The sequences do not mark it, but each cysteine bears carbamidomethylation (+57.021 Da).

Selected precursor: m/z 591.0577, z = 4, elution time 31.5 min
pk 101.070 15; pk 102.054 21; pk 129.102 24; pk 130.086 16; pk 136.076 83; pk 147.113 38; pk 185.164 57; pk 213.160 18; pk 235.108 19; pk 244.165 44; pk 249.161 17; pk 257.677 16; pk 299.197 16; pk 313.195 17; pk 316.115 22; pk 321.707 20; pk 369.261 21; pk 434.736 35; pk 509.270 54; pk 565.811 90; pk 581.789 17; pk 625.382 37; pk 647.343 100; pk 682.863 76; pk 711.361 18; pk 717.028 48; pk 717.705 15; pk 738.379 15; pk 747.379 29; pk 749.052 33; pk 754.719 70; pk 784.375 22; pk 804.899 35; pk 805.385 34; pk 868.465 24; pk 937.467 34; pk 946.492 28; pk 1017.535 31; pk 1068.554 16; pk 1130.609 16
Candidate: VLRQQQDEAYLASLRADQEK, 99%
Mods: none
Calculated mass: 2360.2084 Da
Precursor mass error: -2.9 ppm
Share of listed intensity explained: 80%
Bonds covered: 13 of 19
Protein's organism: Homo sapiens
Measured neutral mass: 2360.202 Da
Peak assignments:
pk 101.070 15 (immonium Q); pk 102.054 21 (immonium E); pk 129.102 24 (y1-H2O); pk 130.086 16 (y1-NH3); pk 136.076 83 (immonium Y); pk 147.113 38 (y1); pk 185.164 57 (a2); pk 213.160 18 (b2); pk 235.108 19 (int. AY); pk 244.165 44 (unassigned); pk 249.161 17 (b4^2); pk 257.677 16 (unassigned); pk 299.197 16 (unassigned); pk 313.195 17 (b5^2); pk 316.115 22 (int. DEA); pk 321.707 20 (unassigned); pk 369.261 21 (b3); pk 434.736 35 (b7^2); pk 509.270 54 (y9^2); pk 565.811 90 (y10^2); pk 581.789 17 (unassigned); pk 625.382 37 (b5); pk 647.343 100 (y11^2); pk 682.863 76 (y12^2); pk 711.361 18 (unassigned); pk 717.028 48 (y18^3); pk 717.705 15 (unassigned); pk 738.379 15 (y13-H2O^2); pk 747.379 29 (y13^2); pk 749.052 33 (unassigned); pk 754.719 70 (y19^3); pk 784.375 22 (unassigned); pk 804.899 35 (y14^2); pk 805.385 34 (unassigned); pk 868.465 24 (b7); pk 937.467 34 (unassigned); pk 946.492 28 (y8); pk 1017.535 31 (y9); pk 1068.554 16 (b9); pk 1130.609 16 (y10)

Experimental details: The sample is from Homo sapiens. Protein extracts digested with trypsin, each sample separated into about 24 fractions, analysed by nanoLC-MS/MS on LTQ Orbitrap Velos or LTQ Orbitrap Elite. The fragments were produced by HCD.